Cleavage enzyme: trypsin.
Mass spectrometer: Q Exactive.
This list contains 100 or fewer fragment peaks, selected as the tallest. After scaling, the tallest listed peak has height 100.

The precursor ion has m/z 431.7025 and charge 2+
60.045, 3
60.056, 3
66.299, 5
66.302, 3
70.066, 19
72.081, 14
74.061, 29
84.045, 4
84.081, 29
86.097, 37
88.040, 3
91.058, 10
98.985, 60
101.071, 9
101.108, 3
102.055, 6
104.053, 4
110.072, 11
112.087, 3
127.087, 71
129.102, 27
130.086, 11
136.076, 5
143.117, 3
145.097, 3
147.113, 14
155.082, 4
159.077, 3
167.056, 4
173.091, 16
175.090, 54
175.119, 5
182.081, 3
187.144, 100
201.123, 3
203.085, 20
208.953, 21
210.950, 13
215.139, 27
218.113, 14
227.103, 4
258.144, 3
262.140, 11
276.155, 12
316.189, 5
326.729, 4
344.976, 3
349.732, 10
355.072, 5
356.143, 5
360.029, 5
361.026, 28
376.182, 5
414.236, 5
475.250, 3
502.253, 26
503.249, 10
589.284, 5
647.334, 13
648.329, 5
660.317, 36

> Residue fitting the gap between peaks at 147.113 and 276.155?
The gap is 129.042, which matches glutamate (E), residue mass 129.043.

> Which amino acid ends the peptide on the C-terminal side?
Lysine, symbol K.

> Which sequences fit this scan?
AMASPEEK
Match confidence: secure, 99%

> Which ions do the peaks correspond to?
175.090 a2 | 660.317 y6 | 84.081 immonium K-NH3 | 129.102 y1-H2O | 502.253 y4 | 203.085 b2 | 70.066 immonium P | 147.113 y1 | 276.155 y2 | 130.086 y1-NH3 | 102.055 immonium E | 589.284 y5 | 356.143 internal PEE | 84.045 immonium E-H2O | 104.053 immonium M | 60.045 immonium S | 101.108 immonium K | 258.144 y2-H2O

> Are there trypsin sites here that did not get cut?
None were missed.

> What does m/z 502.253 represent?
That's y4 at m/z 502.253, in other words the last 4 residues (PEEK), charge 1+.